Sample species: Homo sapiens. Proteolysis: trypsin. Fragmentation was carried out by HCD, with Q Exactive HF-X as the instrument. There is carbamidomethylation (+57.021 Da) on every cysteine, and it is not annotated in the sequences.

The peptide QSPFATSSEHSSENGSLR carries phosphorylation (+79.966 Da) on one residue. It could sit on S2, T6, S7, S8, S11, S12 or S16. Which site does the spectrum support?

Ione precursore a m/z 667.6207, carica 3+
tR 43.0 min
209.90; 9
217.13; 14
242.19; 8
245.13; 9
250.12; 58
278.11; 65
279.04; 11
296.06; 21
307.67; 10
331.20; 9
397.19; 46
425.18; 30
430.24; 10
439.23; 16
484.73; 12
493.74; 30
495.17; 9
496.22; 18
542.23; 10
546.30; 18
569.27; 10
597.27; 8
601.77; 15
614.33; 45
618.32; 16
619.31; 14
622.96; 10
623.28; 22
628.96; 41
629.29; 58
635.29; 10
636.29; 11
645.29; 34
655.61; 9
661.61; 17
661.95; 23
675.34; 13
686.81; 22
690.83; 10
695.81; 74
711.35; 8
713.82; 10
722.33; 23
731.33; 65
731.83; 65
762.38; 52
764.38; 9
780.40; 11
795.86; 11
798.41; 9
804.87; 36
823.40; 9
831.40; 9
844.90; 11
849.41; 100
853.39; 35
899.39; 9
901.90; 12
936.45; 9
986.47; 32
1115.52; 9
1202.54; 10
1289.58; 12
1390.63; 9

The evidence from y13(2+) at 695.81, y14(2+) at 731.33 and y15(2+) at 804.87 fits S2 and not T6. Looking at y13(2+) at 695.81, y14(2+) at 731.33 and y15(2+) at 804.87, the match is with S2, not with S7. Judged by y13(2+) at 695.81, y14(2+) at 731.33 and y15(2+) at 804.87, the fit is to S2 and not to S8. The modification is placed on S2, which gives QS[Phospho]PFATSSEHSSENGSLR.

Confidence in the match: secure, 99%
Identified fragments: 217.13 int PF-CO; 245.13 int PF; 279.04 b2-NH3; 296.06 b2; 484.73 y9-H2O(2+); 493.74 y9(2+); 546.30 y5; 601.77 y11(2+); 636.29 y12-H2O(2+); 645.29 y12(2+); 661.61 p-H2O(3+); 661.95 p-NH3(3+); 675.34 y6; 686.81 y13-H2O(2+); 695.81 y13(2+); 722.33 y14-H2O(2+); 731.33 y14(2+); 731.83 y14(2+) 13C; 762.38 y7; 795.86 y15-H2O(2+); 804.87 y15(2+); 831.40 y8-H2O; 849.41 y8; 853.39 y16(2+); 986.47 y9; 1115.52 y10; 1202.54 y11; 1289.58 y12; 1390.63 y13